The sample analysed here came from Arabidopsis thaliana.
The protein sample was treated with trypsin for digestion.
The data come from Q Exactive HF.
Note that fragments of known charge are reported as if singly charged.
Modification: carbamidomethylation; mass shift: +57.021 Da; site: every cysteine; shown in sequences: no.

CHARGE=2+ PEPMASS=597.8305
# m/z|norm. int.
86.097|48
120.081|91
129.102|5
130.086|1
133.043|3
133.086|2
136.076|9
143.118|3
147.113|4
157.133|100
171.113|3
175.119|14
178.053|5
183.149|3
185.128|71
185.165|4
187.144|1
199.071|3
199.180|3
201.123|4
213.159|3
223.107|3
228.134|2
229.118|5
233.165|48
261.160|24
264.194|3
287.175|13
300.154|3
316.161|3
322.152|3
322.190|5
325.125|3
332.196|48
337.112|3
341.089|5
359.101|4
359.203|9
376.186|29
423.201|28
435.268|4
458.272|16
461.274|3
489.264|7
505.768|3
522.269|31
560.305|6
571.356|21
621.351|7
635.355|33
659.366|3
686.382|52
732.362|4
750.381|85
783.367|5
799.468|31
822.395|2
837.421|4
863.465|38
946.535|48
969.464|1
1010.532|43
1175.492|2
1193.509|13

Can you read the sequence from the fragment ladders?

Precursor (2+) at m/z 597.8305: neutral mass 1193.646 Da.

y series, reading in from the C-terminus, initial value water plus a proton (19.018):
y1 175.119: +156.101 = R
y2 322.152: +147.033 = M(+15.99)
y3 423.201: +101.049 = T
y4 522.269: +99.068 = V
y5 635.355: +113.086 = L/I
y6 750.381: +115.026 = D
y7 863.465: +113.084 = L/I
y8 1010.532: +147.067 = F
Last y ion to MH+: 184.12 = tentatively A + L/I, order unknown

Here is the b series, read from the N-terminus and starting from a proton (1.007):
b2 185.128: +184.121 = tentatively A + L/I, order unknown
b3 332.196: +147.068 = F
b5 560.305: +228.109 = tentatively D + L/I, or E + V, or M + P, order unknown

So far the sequence reads {184.121}FLDLVTM[Oxidation]R, with masses in place of the unread parts. Each L may be isoleucine.

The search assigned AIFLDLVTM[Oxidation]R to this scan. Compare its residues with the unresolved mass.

- AI: calculated 184.121, observed 184.121
Its calculated mass is 1193.648 Da, and the precursor gives 1193.646.

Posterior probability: 99%
Fragment matches: 157.133 is a2, 120.081 is imm. F, 750.381 is y6, 185.128 is b2, 686.382 is y6-CH4SO, 86.097 is imm. L/I, 946.535 is y8-CH4SO, 233.165 is int IF-CO, 332.196 is b3, 1010.532 is y8, 863.465 is y7, 635.355 is y5, 522.269 is y4, 799.468 is y7-CH4SO, 376.186 is int FLD, 423.201 is y3, 261.160 is int IF, 571.356 is y5-CH4SO, 458.272 is y4-CH4SO, 175.119 is y1, 359.203 is y3-CH4SO, 560.305 is b5, 229.118 is int LD, 185.165 is int LV-CO, 201.123 is int VT, 505.768 is y8^2+, 322.152 is y2, 213.159 is int LV